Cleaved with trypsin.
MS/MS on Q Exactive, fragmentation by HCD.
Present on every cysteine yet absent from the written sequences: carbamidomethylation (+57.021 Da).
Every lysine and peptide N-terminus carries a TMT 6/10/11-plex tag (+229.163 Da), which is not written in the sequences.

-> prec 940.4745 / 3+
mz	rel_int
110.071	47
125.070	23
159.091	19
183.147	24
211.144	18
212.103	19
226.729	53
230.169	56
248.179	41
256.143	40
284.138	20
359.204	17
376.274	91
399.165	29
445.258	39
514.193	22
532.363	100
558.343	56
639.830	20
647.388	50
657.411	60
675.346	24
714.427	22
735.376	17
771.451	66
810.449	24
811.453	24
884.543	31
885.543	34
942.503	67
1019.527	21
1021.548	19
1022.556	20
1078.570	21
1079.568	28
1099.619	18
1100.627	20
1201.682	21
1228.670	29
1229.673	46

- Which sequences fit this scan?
  #1 SQLVGGLTGGEPWDDGPNYDGVK | 0.99

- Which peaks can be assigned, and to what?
  376.274	y_1
532.363	y_3
647.388	y_4
810.449	y_5
1021.548	y_7
1078.570	y_8
445.258	b_2
558.343	b_3
657.411	b_4
714.427	b_5
771.451	b_6
884.543	b_7
1099.619	b_10
1228.670	b_11
212.103	int. PN
256.143	int. PW-CO
284.138	int. PW
399.165	int. PWD
514.193	int. PWDD
159.091	W immonium
230.169	cleaved tag
811.453	y_5 isotope
885.543	b_7 isotope
1022.556	y_7 isotope
1079.568	y_8 isotope
1100.627	b_10 isotope

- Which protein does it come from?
  Jacalin-type lectin domain-containing protein (AXX17_At1g46320, A0A178W1Z4), residues 171 to 193.